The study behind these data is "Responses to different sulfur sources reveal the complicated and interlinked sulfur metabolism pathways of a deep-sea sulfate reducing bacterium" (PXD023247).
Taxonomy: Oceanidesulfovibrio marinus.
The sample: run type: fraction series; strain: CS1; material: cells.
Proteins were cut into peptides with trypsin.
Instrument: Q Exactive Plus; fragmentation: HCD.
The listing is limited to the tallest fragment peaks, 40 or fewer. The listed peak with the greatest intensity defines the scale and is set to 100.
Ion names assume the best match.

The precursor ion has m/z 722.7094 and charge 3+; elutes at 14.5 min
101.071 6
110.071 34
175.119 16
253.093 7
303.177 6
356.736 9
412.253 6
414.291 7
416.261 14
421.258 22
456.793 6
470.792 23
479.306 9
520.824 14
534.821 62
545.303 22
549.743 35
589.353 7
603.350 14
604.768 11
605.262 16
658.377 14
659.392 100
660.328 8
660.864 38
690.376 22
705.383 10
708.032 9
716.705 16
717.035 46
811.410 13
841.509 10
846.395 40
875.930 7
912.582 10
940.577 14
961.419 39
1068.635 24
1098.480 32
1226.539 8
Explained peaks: 175.119 (y1), 303.177 (y3), 416.261 (y4), 545.303 (y5), 660.328 (y6), 846.395 (y8), 961.419 (y9), 1098.480 (y10), 549.743 (y10^2), 1226.539 (y11), 841.509 (b6), 421.258 (b6^2), 940.577 (b7), 470.792 (b7^2), 1068.635 (b8), 534.821 (b8^2), 603.350 (b9^2), 660.864 (b10^2), 811.410 (b13^2), 875.930 (b14^2), 604.768 (y11-H2O^2), 605.262 (y11-NH3^2), 412.253 (b6-H2O^2), 912.582 (a7), 716.705 (p-H2O^3), 717.035 (p-NH3^3), 253.093 (internal-HD), 101.071 (Imm-Q), 110.071 (Imm-H)
Top candidate: (tmt)-RGTPVTVQHDGEDELGAR
Confidence: 99%
Runners-up: none close
PTMs: a TMT 6/10/11-plex tag on the N-terminus
Molecular formula: C87[13C]4H149N28[15N]O32
Calculated monoisotopic mass: 2165.1028 Da
Precursor mass error: +1.6 ppm
Explained intensity: 74%
Cleavages seen: 10 of 17